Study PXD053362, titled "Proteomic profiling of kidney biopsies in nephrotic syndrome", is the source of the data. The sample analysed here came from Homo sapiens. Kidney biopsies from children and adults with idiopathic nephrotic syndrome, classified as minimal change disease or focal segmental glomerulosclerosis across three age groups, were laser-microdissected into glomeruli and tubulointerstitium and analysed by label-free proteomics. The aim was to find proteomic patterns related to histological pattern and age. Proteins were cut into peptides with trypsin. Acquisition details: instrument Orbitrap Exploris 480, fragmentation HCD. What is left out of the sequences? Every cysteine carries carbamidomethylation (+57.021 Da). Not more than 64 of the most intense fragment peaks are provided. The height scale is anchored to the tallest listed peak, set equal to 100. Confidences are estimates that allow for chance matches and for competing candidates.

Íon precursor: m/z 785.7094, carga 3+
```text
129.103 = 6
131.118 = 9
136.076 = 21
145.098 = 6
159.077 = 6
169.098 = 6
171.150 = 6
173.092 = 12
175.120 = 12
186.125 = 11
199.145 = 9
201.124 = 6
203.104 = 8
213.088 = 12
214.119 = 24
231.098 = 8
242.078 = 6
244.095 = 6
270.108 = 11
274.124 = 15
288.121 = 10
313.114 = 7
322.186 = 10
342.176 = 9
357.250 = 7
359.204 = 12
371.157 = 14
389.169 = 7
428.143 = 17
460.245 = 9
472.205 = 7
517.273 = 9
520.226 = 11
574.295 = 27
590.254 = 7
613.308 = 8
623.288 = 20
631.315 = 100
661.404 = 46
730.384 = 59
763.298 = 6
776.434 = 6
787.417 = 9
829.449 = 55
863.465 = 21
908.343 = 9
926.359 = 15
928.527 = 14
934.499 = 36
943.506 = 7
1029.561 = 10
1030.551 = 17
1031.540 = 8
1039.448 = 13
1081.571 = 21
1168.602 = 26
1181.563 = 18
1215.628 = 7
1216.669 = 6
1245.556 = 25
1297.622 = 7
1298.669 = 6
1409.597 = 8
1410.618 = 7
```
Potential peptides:
#1 LCSEDASYITGETVVVGGGTPSR, firm
Modified residues: only the fixed ones
Calculated mass: 2354.1060 Da
Precursor error: +0.2 ppm
Matched intensity: 56%
Backbone bonds with an ion: 15 of 22
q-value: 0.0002
Protein: Dehydrogenase/reductase SDR family member 4 (DHRS4, Q9BTZ2)
Residues: 255-277
Species: Homo sapiens
Neutral mass: 2354.106 Da
Explained peaks:
136.076,Y immonium
159.077,internal AS
171.150,internal VV-28
175.120,y1
199.145,internal VV
201.124,internal TV
203.104,internal ET-28
213.088,internal ET-18
214.119,internal VGG
231.098,internal ET
270.108,internal TGE-18
274.124,b2
288.121,internal TGE
342.176,y3-17
359.204,y3
389.169,internal TGET
460.245,y4
517.273,y5
574.295,y6
613.308,y7-18
631.315,y7
730.384,y8
763.298,b7
829.449,y9
908.343,b8-18
926.359,b8
928.527,y10
1029.561,y11
1039.448,b9
1215.628,y13
1298.669,y14-18
1409.597,b13-18